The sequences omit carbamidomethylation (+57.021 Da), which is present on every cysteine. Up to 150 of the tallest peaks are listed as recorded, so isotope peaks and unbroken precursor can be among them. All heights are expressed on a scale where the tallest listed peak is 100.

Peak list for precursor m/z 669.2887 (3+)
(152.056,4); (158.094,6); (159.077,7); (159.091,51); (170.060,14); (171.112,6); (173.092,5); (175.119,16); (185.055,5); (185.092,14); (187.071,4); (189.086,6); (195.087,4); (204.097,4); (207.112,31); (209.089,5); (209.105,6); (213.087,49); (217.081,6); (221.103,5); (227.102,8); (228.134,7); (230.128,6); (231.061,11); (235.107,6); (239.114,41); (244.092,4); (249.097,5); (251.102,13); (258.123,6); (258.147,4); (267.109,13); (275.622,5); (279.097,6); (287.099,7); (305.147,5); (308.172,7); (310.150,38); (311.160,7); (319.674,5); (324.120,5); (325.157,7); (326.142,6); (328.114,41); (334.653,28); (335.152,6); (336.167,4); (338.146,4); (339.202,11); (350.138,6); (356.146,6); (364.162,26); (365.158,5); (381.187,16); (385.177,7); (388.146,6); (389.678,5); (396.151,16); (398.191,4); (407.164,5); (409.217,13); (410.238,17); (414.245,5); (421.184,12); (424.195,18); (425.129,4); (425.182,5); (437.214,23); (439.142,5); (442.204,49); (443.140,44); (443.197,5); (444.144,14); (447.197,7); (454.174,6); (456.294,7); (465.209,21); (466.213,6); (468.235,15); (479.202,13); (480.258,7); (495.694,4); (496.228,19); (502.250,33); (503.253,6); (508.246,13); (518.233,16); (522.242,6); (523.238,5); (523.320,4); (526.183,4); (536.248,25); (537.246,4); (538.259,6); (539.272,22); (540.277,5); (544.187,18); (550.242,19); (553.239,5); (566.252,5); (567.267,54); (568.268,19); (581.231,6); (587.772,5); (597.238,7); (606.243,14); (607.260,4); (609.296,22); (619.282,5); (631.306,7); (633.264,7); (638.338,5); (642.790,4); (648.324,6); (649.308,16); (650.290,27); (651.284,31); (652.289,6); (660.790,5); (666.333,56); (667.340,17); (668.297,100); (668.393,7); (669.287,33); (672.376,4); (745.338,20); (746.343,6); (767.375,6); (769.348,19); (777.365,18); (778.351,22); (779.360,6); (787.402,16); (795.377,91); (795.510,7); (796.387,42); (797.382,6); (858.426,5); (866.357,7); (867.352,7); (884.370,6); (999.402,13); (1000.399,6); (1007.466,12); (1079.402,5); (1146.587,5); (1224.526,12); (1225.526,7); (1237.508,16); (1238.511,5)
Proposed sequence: WATHAVEPDDDTPEHTAN, 0.99
Mods: none | Calculated monoisotopic mass: 2004.8450 Da | Precursor mass error: -0.3 ppm | Explained intensity: 52% | Backbone bonds with an ion: 13 of 17 | Order not shown by the fragments: T3-H4, P8-D9, P13-E14, A17-N18
Interpreted peaks: immonium W = 159.091 | y2-NH3 = 187.071 | y2 = 204.097 | a2 = 230.128 | b2 = 258.123 | y3 = 305.147 | internal-HAV = 308.172 | internal-ATH = 310.150 | y6-NH3²⁺ = 326.142 | internal-PDD = 328.114 | y6²⁺ = 334.653 | y6²⁺ iso1 = 335.152 | internal-PEH = 364.162 | internal-ATHA = 381.187 | y7²⁺ = 385.177 | b7²⁺ = 398.191 | internal-THAV = 409.217 | y4-H2O = 424.195 | y4-NH3 = 425.182 | internal-HAVE = 437.214 | y4 = 442.204 | internal-PDDD = 443.140 | internal-PDDD iso1 = 444.144 | internal-TPEH = 465.209 | internal-TPEH iso1 = 466.213 | a4 = 468.235 | b4 = 496.228 | internal-PEHTA = 536.248 | internal-PEHTA iso1 = 537.246 | a5 = 539.272 | a5 iso1 = 540.277 | internal-PDDDT = 544.187 | y5-H2O = 553.239 | b5 = 567.267 | b5 iso1 = 568.268 | y11-H2O²⁺ = 597.238 | y11²⁺ = 606.243 | y17³⁺ = 607.260 | a6 = 638.338 | b6-H2O = 648.324 | y6-H2O = 650.290 | b6 = 666.333 | b6 iso1 = 667.340 | precursor³⁺ = 669.287 | y7 = 769.348 | b7-H2O = 777.365 | b7 = 795.377 | b7 iso1 = 796.387 | y8-H2O = 866.357 | y8-NH3 = 867.352 | y8 = 884.370 | y9 = 999.402 | y9 iso1 = 1000.399 | b9 = 1007.466 | b11 = 1237.508 | b11 iso1 = 1238.511

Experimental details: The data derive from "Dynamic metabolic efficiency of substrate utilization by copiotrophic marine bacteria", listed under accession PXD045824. The study covers Alteromonas macleodii and Ruegeria pomeroyi DSS-3. Sample details: strain: DSS-3; material: cells; medium: acetate. The enzyme used for digestion was trypsin. The mass spectrometer was Orbitrap Fusion.